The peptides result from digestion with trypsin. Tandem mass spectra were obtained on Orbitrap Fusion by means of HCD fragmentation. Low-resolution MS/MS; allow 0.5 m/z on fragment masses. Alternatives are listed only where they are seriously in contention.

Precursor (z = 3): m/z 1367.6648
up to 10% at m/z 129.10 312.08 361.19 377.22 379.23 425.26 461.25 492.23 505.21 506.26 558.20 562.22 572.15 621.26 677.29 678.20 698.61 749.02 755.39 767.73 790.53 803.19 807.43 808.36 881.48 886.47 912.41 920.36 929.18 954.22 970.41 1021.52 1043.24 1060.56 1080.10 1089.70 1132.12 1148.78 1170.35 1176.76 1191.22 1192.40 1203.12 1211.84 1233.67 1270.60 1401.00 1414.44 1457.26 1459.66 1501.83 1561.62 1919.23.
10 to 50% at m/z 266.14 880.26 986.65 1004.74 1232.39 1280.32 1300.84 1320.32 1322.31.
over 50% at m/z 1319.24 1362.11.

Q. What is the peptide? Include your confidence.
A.
1. HQLLEADISAHEDRLKDLNSQADSLMTSSAFDTSQVK: firm, 99%

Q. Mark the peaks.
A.
y1-H2O: 129.10
b2: 266.14
b3-H2O: 361.19
b3: 379.23
y4: 461.25
b4: 492.23
y5: 562.22
b5: 621.26
y6: 677.29
b16²⁺: 929.18
b17²⁺: 986.65
b18²⁺: 1043.24
b10-H2O: 1060.56
b35-H2O³⁺ or b35-NH3³⁺: 1280.32
b23²⁺: 1300.84
b36³⁺: 1319.24
prec-H2O³⁺: 1362.11
b25²⁺: 1401.00
b26-H2O²⁺: 1457.26
b13: 1459.66
y14: 1501.83

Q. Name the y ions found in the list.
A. y4, y5, y6 and y14.

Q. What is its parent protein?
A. Spectrin alpha chain, non-erythrocytic 1 (Sptan1, P16546), residues 1700 to 1736.

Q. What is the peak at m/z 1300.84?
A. The m/z 1300.84 peak is b23²⁺, meaning the first 23 residues (HQLLEADISAHEDRLKDLNSQAD), charge 2+.

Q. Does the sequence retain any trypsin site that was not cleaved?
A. 2 skipped, after R14 and K16.